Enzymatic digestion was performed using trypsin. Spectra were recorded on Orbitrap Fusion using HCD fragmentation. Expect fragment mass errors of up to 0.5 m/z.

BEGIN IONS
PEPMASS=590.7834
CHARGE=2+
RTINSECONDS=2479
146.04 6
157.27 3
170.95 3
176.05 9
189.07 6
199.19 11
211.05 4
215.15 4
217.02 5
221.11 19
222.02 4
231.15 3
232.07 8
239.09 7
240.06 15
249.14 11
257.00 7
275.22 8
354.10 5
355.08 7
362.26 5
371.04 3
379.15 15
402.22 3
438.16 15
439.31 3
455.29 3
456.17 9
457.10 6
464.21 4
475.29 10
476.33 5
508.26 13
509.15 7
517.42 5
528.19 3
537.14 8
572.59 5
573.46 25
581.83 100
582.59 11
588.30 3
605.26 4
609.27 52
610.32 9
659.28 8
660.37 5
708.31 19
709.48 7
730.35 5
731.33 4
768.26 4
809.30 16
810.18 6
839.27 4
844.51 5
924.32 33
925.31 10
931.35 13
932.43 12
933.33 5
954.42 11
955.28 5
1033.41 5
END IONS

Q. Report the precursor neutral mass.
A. 1179.552 Da, obtained as 2 × (m/z − 1.00728).

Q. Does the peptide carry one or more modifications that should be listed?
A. None.

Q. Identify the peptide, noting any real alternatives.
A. {"QQDTVTEFGR": "confident"}

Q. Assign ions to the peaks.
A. y2-NH3 (215.15), y2 (232.07), b2-H2O (239.09), b2-NH3 (240.06), b2 (257.00), b3-H2O (354.10), b3-NH3 (355.08), y3 (379.15), b4-H2O (455.29), b4-NH3 (456.17), y4 (508.26), parent-H2O(2+) (581.83), y5 (609.27), y5 M+1 (610.32), y6 (708.31), y6 M+1 (709.48), y7 (809.30), y7 M+1 (810.18), y8 (924.32), y8 M+1 (925.31), b8-H2O (931.35)

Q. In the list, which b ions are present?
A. b2.

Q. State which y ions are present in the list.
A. y2, y3, y4, y5, y6, y7 and y8.

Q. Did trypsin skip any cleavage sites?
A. Count: 0.

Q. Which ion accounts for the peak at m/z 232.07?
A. The signal at m/z 232.07 corresponds to y2, namely the last 2 residues (GR), charge 1+.